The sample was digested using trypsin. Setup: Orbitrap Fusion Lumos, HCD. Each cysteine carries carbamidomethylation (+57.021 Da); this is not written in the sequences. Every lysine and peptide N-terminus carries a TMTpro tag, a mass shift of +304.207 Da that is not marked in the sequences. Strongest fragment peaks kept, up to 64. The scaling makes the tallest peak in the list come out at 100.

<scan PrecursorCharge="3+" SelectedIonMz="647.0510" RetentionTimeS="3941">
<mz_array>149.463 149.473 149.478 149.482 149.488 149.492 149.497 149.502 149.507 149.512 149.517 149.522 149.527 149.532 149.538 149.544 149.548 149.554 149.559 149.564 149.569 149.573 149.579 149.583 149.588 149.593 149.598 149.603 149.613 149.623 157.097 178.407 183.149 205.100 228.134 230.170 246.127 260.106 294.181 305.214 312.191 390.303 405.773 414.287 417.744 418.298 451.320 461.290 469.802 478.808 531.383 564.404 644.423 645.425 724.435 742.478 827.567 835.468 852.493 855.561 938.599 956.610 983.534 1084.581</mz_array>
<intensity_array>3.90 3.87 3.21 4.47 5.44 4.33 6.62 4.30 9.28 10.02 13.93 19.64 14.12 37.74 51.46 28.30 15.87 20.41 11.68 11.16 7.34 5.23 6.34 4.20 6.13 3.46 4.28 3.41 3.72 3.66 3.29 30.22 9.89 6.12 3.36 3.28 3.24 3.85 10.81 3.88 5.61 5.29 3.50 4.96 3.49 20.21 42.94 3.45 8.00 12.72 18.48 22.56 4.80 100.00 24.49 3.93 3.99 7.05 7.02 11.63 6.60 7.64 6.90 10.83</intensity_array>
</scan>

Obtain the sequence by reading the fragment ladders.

Neutral mass 1938.131 Da (precursor m/z 647.0510, 3+).

y ions read from the C-terminal end; the starting point is water plus a proton (19.018):
y1 451.320: +432.302 = K(+304.21)
y2 564.404: +113.084 = L/I
y3 724.435: +160.031 = C(+57.02)
y4 852.493: +128.058 = Q
y5 983.534: +131.041 = M
y6 1084.581: +101.047 = T
The last y ion falls 854.56 short of MH+, which corresponds to an unread stretch

Here is the b series, read from the N-terminus and starting from a proton (1.007):
b1 418.298: +417.291 = L/I with the terminal +304.21
b2 531.383: +113.085 = L/I
b3 645.425: +114.042 = N
b4 742.478: +97.053 = P
b5 855.561: +113.083 = L/I
b6 956.610: +101.049 = T

With a calculated mass of 1938.129 Da, IINPITMQCIK is the matched peptide. Note that the steps do not separate L from I.

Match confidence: confident
Peak annotations: int(PIT-H2O) (294.181) | intact tag (305.214) | int(PIT) (312.191) | a1 (390.303) | b1 (418.298) | y1 (451.320) | b2 (531.383) | y2 (564.404) | b3 (645.425) | y3 (724.435) | b4 (742.478) | a5 (827.567) | y4-NH3 (835.468) | y4 (852.493) | b5 (855.561) | b6-H2O (938.599) | b6 (956.610) | y5 (983.534) | y6 (1084.581)